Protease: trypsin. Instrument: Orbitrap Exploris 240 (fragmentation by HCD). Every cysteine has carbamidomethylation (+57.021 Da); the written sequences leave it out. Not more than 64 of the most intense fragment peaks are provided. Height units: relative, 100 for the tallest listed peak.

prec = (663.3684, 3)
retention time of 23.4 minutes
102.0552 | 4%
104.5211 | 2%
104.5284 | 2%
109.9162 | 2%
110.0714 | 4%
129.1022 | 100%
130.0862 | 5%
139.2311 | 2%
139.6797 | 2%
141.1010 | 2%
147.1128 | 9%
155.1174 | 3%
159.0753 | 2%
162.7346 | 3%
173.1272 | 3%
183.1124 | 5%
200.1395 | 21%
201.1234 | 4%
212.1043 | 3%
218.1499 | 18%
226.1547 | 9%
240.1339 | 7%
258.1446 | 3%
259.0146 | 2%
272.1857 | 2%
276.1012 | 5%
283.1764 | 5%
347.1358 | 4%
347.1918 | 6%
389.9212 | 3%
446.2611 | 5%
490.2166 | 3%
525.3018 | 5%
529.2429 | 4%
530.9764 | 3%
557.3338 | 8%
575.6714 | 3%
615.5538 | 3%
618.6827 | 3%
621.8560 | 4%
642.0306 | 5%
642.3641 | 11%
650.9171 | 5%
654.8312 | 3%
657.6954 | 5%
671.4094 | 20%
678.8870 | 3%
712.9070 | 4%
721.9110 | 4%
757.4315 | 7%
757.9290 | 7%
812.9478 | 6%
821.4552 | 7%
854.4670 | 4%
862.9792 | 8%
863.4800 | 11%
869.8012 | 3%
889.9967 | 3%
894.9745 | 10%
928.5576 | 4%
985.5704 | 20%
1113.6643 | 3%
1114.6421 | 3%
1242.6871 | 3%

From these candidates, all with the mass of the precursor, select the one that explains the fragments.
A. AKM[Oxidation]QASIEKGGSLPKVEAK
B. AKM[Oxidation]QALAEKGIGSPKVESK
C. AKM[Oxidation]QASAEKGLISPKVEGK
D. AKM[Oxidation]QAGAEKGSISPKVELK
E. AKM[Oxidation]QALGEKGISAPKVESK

A, AKM[Oxidation]QASIEKGGSLPKVEAK. Per candidate, the matched b and y ions number 15 for A, 6 for B, 6 for C, 6 for D and 6 for E.

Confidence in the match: firm, 99%
Labelled peaks:
- Imm-E, 102.0552
- y1-H2O, 129.1022
- y1-NH3, 130.0862
- y1, 147.1128
- AS internal, 159.0753
- b2-NH3, 183.1124
- b2, 200.1395
- y2-NH3, 201.1234
- y2, 218.1499
- PK internal, 226.1547
- EK-H2O internal, 240.1339
- EK internal, 258.1446
- M[Oxidation]Q internal, 276.1012
- b3-CH4SO, 283.1764
- M[Oxidation]QA internal, 347.1358
- y3, 347.1918
- y4, 446.2611
- PKVEA internal, 525.3018
- b5-NH3, 529.2429
- y11++, 557.3338
- y12++, 621.8560
- prec-CH4SO+++, 642.0306
- prec-CH4SO+++ isotope, 642.3641
- prec-NH3+++, 657.6954
- y6, 671.4094
- y14-H2O++, 712.9070
- y14++, 721.9110
- y15++, 757.4315
- y15++ isotope, 757.9290
- b16-NH3++, 812.9478
- b16++, 821.4552
- y17-CH4SO++, 862.9792
- y17-CH4SO++ isotope, 863.4800
- y17++, 894.9745
- y9, 928.5576
- y10, 985.5704
- y11, 1113.6643